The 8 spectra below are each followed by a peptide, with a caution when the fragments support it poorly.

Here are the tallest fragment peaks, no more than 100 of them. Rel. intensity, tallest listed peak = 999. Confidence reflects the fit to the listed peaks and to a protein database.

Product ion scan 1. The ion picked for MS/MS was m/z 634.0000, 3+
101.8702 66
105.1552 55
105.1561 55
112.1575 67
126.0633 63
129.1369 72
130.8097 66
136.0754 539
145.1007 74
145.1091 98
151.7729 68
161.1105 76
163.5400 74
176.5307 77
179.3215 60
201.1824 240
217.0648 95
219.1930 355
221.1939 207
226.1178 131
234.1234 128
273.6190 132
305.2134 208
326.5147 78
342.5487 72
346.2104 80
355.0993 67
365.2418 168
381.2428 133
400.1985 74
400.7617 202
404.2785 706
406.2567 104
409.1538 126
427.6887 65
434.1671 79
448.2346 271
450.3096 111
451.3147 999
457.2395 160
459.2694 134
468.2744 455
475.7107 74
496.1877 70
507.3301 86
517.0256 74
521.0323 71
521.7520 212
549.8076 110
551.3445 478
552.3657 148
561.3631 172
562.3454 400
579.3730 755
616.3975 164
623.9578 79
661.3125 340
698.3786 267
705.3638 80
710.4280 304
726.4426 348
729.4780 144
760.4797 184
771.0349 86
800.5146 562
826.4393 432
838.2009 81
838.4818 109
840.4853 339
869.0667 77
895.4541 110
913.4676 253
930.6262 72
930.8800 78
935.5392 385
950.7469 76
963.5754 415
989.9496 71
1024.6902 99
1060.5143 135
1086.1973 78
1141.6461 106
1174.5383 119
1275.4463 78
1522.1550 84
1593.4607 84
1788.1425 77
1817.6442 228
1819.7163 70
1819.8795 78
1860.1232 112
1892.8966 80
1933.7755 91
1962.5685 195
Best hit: (itraq8)-VFM(ox)QSM(ox)NFQK(itraq8), firm
Annotated peaks:
* 305.21 = cleaved tag
* 404.28 = b1+
* 409.15 = internal M(ox)NF
* 451.31 = y1+
* 496.19 = internal SM(ox)NF
* 551.34 = b2+
* 561.36 = y2-H2O+
* 562.35 = y2-NH3+
* 579.37 = y2+
* 698.38 = b3+
* 726.44 = y3+
* 826.44 = b4+
* 840.49 = y4+
* 895.45 = b5-H2O+
* 913.47 = b5+
* 1060.51 = b6+
* 1174.54 = b7+

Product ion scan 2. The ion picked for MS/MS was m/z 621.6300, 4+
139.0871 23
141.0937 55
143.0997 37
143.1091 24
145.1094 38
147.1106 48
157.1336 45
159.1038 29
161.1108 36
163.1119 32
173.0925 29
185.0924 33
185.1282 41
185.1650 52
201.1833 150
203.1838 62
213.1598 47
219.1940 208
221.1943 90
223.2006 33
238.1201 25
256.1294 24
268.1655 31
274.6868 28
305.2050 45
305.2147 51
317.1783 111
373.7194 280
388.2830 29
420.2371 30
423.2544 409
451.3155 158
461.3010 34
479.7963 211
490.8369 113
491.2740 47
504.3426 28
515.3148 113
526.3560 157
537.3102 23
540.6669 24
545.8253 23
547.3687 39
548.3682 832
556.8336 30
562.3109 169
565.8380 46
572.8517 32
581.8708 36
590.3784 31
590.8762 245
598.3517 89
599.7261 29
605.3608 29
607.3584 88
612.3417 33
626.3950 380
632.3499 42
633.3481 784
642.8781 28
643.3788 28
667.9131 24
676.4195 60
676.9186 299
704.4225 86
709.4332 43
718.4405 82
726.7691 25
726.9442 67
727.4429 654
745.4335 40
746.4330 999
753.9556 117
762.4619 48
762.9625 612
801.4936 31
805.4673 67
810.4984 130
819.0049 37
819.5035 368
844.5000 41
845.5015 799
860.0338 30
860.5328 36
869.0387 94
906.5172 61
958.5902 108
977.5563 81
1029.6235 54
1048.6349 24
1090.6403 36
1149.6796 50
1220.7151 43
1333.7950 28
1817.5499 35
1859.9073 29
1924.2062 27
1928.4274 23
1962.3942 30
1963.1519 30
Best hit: (itraq8)-DAAALVIATTAEAK(itraq8)PK(itraq8) picked at isotope +1, firm
Annotated peaks:
* 157.13 = internal AL-CO
* 173.09 = internal AT
* 185.13 = internal AL
* 185.17 = internal LV-CO
* 213.16 = internal LV
* 274.69 = y2++
* 305.21 = cleaved tag
* 420.24 = b1+
* 451.32 = y1+
* 490.84 = y3++
* 491.27 = b2+
* 504.34 = internal AK(itraq8)
* 526.36 = y4++
* 548.37 = y2+
* 562.31 = b3+
* 581.87 = y5-H2O++
* 590.88 = y5++
* 605.36 = a4+
* 626.40 = y6++
* 633.35 = b4+
* 667.91 = y7-H2O++
* 676.92 = y7++
* 704.42 = internal AEAK(itraq8)
* 718.44 = y8-H2O++
* 727.44 = y8++
* 746.43 = b5+
* 753.96 = y9-H2O++
* 762.96 = y9++
* 810.50 = y10-H2O++
* 819.50 = y10++
* 845.50 = b6+
* 860.03 = y11-H2O++
* 860.53 = y11-H2O++ M+1
* 869.04 = y11++
* 958.59 = b7+
* 1029.62 = b8+

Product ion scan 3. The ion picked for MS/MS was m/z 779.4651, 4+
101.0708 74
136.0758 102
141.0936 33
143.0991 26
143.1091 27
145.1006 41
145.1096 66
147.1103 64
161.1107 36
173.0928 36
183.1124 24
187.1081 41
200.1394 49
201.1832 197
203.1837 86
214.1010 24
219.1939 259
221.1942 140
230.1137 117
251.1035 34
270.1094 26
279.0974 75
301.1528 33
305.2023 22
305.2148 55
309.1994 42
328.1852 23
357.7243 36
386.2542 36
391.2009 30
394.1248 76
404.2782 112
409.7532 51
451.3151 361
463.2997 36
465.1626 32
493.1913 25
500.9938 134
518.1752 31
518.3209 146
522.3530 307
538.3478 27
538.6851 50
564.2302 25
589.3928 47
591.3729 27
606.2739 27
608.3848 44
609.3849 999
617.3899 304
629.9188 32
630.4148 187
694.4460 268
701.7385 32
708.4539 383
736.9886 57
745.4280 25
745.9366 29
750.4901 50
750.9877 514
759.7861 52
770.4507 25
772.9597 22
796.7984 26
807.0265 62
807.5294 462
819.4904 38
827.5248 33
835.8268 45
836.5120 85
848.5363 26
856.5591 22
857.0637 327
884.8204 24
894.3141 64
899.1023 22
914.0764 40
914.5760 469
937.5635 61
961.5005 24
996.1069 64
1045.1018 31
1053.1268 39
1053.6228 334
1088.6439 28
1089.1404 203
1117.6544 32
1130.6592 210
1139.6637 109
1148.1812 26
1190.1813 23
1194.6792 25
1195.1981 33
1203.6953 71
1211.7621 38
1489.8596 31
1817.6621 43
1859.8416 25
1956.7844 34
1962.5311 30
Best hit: (itraq8)-VNVPLK(itraq8)QILVDYDATQVSAK(itraq8) picked at isotope +1, firm
Annotated peaks:
* 101.07 = imm(Q)
* 136.08 = imm(Y)
* 173.09 = internal AT
* 187.11 = internal VS
* 230.11 = internal TQ
* 251.10 = internal DY-CO
* 279.10 = internal DY
* 301.15 = internal ATQ
* 305.21 = cleaved tag
* 328.19 = internal LVD
* 394.12 = internal DYD
* 404.28 = b1+
* 409.75 = y5-H2O++
* 451.32 = y1+
* 465.16 = internal DYDA
* 493.19 = internal VDYD
* 518.32 = b2+
* 522.35 = y2+
* 589.39 = a3+
* 591.37 = y3-H2O+
* 609.38 = y3+
* 617.39 = b3+
* 630.41 = b6++
* 694.45 = b7++
* 708.45 = y4+
* 750.99 = b8++
* 807.53 = b9++
* 819.49 = y5-NH3+
* 827.52 = b5+
* 836.51 = y5+
* 857.06 = b10++
* 914.58 = b11++
* 937.56 = y6+
* 996.11 = b12++
* 1045.10 = b13-NH3++
* 1053.62 = b13++
* 1089.14 = b14++
* 1130.66 = b15-H2O++
* 1139.66 = b15++
* 1194.68 = b16-H2O++
* 1195.20 = b16-H2O++ M+1
* 1203.70 = b16++

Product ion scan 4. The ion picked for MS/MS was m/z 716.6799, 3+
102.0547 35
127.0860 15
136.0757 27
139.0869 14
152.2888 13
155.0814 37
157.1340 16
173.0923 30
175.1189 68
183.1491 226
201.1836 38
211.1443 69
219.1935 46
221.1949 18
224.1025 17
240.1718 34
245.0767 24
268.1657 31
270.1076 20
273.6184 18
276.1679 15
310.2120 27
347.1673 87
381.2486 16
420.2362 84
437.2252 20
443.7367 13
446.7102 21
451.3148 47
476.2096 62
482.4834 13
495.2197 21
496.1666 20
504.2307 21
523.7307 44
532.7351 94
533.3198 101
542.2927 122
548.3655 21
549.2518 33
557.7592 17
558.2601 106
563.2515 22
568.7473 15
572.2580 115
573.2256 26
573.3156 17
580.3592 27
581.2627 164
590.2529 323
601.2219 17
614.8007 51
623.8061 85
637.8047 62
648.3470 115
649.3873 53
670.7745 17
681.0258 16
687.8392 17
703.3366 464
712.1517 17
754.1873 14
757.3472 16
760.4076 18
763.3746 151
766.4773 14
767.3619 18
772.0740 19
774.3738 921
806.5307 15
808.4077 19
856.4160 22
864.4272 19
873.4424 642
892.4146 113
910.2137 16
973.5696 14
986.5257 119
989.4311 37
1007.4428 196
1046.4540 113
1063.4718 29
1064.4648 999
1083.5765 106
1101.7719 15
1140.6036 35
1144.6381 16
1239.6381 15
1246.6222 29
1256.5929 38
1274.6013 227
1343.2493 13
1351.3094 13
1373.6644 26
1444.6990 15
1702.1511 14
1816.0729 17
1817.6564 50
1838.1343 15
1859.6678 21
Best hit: (itraq8)-DLDDEDGPIVALNEGDR picked at isotope +1, firm
Annotated peaks:
* 102.05 = imm(E)
* 127.09 = internal GP-CO
* 155.08 = internal GP
* 175.12 = y1+
* 183.15 = internal PI-CO
* 211.14 = internal PI
* 245.08 = internal DE
* 268.17 = internal GPI
* 270.11 = internal DGP
* 310.21 = internal PIV
* 347.17 = y3+
* 381.25 = internal PIVA
* 420.24 = b1+
* 437.23 = y8++
* 476.21 = y4+
* 533.32 = b2+
* 542.29 = y10++
* 573.23 = y5-NH3+
* 590.25 = y5+
* 648.35 = b3+
* 703.34 = y6+
* 757.35 = y7-NH3+
* 763.37 = b4+
* 774.37 = y7+
* 856.42 = y8-NH3+
* 864.43 = a5+
* 873.44 = y8+
* 892.41 = b5+
* 986.53 = y9+
* 989.43 = b6-H2O+
* 1007.44 = b6+
* 1046.45 = b7-H2O+
* 1064.46 = b7+
* 1083.58 = y10+
* 1140.60 = y11+
* 1246.62 = a9+
* 1256.59 = b9-H2O+
* 1274.60 = b9+
* 1373.66 = b10+
* 1444.70 = b11+

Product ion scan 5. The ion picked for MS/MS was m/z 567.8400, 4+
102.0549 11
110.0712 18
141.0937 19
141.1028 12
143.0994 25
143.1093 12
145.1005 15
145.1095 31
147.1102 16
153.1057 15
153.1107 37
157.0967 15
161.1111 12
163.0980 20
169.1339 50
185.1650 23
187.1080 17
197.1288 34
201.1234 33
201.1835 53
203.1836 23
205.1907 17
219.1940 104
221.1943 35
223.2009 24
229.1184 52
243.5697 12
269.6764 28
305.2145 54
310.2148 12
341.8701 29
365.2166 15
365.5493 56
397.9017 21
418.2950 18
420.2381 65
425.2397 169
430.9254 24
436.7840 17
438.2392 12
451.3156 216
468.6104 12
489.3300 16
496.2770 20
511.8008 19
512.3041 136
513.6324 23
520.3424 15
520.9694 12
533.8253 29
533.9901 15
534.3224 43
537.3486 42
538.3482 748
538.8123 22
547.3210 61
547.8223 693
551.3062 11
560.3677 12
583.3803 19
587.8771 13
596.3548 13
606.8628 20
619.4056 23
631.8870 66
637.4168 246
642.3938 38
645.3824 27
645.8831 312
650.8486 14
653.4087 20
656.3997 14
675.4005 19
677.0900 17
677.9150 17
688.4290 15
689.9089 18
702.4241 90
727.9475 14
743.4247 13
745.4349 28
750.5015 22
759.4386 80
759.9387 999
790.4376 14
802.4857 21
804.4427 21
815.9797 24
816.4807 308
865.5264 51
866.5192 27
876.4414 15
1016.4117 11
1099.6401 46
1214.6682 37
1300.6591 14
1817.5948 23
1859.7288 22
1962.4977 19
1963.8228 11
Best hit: no peptide assigned

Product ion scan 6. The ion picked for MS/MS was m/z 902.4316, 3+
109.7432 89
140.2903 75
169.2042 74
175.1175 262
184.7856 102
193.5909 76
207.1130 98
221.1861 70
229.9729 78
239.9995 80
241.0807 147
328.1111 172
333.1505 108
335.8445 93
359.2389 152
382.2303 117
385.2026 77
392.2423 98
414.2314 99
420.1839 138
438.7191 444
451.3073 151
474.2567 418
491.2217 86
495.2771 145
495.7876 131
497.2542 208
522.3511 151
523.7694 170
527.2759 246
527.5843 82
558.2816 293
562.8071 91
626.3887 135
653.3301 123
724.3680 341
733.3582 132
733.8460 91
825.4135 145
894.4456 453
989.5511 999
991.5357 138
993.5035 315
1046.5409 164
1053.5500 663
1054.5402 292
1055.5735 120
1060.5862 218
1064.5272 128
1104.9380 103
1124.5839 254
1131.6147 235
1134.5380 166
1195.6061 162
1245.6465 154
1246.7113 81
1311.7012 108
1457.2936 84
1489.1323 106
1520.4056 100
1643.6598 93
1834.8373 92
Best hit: (itraq8)-SSSSATS(ph)VASFNAAPEHM(ox)AIAIR, good or (itraq8)-SSSSATSVAS(ph)FNAAPEHM(ox)AIAIR, speculative
These differ only in where the modification sits.
Annotated peaks, taking the likeliest candidate:
* 175.12 = y1+
* 333.15 = internal FNA
* 359.24 = y3+
* 382.23 = y7-CH4SO++
* 392.24 = b1+
* 414.23 = y7++
* 420.18 = internal ASFN
* 495.28 = y9-CH4SO++
* 495.79 = y9-CH4SO++ M+1
* 527.28 = y9++
* 562.81 = y10++
* 626.39 = y6-CH4SO+
* 653.33 = b4+
* 724.37 = b5+
* 825.41 = b6+
* 894.45 = b7-H3PO4+
* 989.55 = y9-CH4SO+
* 993.50 = b8-H3PO4+
* 1053.55 = y9+
* 1054.54 = y9+ M+1
* 1060.59 = y10-CH4SO+
* 1064.53 = b9-H3PO4+
* 1124.58 = y10+
* 1131.61 = y11-CH4SO+
* 1195.61 = y11+
* 1245.65 = y12-CH4SO+

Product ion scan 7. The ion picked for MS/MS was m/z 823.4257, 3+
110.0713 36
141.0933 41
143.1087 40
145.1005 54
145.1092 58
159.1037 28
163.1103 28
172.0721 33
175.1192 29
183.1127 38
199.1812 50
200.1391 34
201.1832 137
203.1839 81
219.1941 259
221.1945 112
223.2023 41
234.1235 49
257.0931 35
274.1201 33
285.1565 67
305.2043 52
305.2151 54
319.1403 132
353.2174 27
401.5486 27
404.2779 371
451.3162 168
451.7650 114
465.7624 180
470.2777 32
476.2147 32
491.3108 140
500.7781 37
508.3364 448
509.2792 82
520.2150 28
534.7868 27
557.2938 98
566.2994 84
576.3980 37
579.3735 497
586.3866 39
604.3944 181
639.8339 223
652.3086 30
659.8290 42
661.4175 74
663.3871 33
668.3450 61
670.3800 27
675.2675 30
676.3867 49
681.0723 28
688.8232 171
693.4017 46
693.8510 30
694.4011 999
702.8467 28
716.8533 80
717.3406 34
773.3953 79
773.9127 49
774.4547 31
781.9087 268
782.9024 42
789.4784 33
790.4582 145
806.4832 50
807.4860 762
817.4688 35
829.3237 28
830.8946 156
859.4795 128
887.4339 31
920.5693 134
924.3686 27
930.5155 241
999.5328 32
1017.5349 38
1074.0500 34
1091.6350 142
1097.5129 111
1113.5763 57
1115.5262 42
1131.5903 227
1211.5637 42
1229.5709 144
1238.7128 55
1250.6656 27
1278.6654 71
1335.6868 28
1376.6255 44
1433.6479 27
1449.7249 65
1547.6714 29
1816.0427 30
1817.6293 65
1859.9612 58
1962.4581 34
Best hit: no confident match

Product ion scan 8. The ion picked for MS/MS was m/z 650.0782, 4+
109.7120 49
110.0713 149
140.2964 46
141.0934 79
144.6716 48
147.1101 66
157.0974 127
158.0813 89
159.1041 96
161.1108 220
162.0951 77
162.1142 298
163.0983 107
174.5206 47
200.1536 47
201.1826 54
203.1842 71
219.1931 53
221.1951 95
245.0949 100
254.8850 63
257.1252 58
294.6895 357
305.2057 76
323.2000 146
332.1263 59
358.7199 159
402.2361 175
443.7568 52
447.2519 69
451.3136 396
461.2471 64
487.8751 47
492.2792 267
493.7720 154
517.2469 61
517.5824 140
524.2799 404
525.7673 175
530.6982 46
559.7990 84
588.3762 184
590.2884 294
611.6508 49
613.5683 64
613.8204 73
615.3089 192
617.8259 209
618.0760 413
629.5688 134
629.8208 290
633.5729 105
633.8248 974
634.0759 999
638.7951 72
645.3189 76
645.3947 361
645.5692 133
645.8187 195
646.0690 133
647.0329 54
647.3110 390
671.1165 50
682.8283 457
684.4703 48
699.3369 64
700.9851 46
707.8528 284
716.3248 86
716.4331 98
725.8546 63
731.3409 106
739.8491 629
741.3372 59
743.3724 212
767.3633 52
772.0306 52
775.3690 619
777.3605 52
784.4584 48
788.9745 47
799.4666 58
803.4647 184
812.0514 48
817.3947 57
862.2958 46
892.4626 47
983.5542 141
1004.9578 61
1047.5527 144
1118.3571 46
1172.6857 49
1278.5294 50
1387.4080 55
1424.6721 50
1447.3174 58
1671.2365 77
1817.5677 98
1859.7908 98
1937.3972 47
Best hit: (itraq8)-RNM(ox)QAEENANAPM(ox)SAGHK(itraq8) picked at isotope +1, fair or (itraq8)-RNM(ox)QAEENANAP(ox)MSAGHK(itraq8) picked at isotope +1, speculative
These differ only in where the modification sits.
Annotated peaks, taking the likeliest candidate:
* 110.07 = imm(H)
* 245.09 = internal PM(ox)
* 257.13 = internal ANA
* 294.69 = y2++
* 323.20 = y3++
* 332.13 = internal PM(ox)S
* 358.72 = y4++
* 402.24 = y5++
* 451.31 = y1+
* 461.25 = b5++
* 492.28 = y7-CH4SO++
* 524.28 = y7++
* 525.77 = b6++
* 559.80 = y8++
* 588.38 = y2+
* 590.29 = b7++
* 633.82 = prec-CH4SO++++
* 634.08 = prec-CH4SO++++ M+1
* 638.80 = b8-NH3++
* 645.32 = prec-H2O++++
* 645.39 = y3+
* 645.57 = prec-NH3++++
* 645.82 = prec-NH3++++ M+1
* 646.07 = prec-NH3++++ M+2
* 647.31 = b8++
* 682.83 = b9++
* 716.43 = y4+
* 731.34 = b10-NH3++
* 739.85 = b10++
* 775.37 = b11++
* 803.46 = y5+
* 983.55 = y7-CH4SO+
* 1004.96 = b16++
* 1047.55 = y7+

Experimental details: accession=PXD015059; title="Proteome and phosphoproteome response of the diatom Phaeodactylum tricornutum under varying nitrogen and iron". Organism of origin: Phaeodactylum tricornutum. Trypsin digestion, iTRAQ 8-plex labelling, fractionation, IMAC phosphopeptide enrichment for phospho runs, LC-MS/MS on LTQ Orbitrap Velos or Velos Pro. What were the spectra measured on? LTQ Orbitrap Velos.